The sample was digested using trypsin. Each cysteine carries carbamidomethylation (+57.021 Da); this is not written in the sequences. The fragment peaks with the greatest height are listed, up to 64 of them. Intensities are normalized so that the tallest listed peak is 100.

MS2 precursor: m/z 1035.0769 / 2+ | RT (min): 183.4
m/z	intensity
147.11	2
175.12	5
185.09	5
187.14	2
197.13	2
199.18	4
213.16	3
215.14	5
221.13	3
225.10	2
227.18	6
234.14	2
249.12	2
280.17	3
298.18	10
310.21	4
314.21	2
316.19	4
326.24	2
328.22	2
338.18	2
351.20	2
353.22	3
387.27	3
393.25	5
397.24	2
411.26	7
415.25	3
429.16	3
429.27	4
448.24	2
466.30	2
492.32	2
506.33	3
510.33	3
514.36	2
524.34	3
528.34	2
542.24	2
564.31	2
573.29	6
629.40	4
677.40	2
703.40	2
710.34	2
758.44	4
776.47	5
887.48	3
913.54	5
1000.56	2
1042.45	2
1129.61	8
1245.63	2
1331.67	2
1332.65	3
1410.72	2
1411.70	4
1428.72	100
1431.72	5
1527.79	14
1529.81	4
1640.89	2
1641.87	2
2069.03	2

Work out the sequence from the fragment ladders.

Precursor: m/z 1035.0769; charge: 2+; neutral mass: 2068.139 Da.

y series from the C-terminal end, starting value H2O + H+ (19.018):
y1 175.12: +156.10 = R
y3 387.27: +212.15 = a gap that may be L/I + V (this step gives no order)
y5 629.40: +242.13 = a gap that may be E + L/I, or K + N (this step gives no order)
y6 758.44: +129.04 = E
y7 887.48: +129.04 = E
y8 1000.56: +113.08 = L/I
y9 1129.61: +129.05 = E
y11 1331.67: +202.06 = a gap that may be A + M, or D + S (this step gives no order)
y12 1428.72: +97.05 = P
y13 1527.79: +99.07 = V
What remains between the final y ion and the whole peptide (MH+)? 541.36 = residues left unassigned

For the b series, read from the N-terminus and start from a proton (1.007):
b2 227.18: +226.17 = tentatively L/I + L/I
b3 328.22: +101.04 = T
b4 429.27: +101.05 = T

b 429.27 plus y 1527.79 differs from the neutral mass plus two protons by 113.09 = L/I

Reading, N- to C-terminus: (226.17 Da)TTLVP(202.06 Da)ELEE(242.13 Da)(212.15 Da)R (unresolved stretches are given as masses). Any L could be I.

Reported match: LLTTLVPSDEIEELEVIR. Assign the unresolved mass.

226.17: LL, 226.168 by calculation
202.06: SD, 202.059 by calculation
242.13: LE, 242.127 by calculation
212.15: VI, 212.152 by calculation
Its calculated mass is 2068.130 Da, and the precursor gives 2068.139.

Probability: 99%
Matched peaks: 175.12 [y1], 387.27 [y3], 629.40 [y5], 758.44 [y6], 887.48 [y7], 1000.56 [y8], 1129.61 [y9], 1331.67 [y11], 1428.72 [y12], 1527.79 [y13], 227.18 [b2], 328.22 [b3], 429.27 [b4], 1411.70 [y12-NH3], 310.21 [b3-H2O], 411.26 [b4-H2O], 524.34 [b5-H2O], 199.18 [a2], 185.09 [internal-PS], 187.14 [internal-LT-CO], 197.13 [internal-VP], 213.16 [internal-LV], 215.14 [internal-LT], 298.18 [internal-LTT-H2O], 314.21 [internal-TLV], 316.19 [internal-LTT], 397.24 [internal-LVPS], 415.25 [internal-TTLV], 429.16 [internal-PSDE], 542.24 [internal-PSDEI]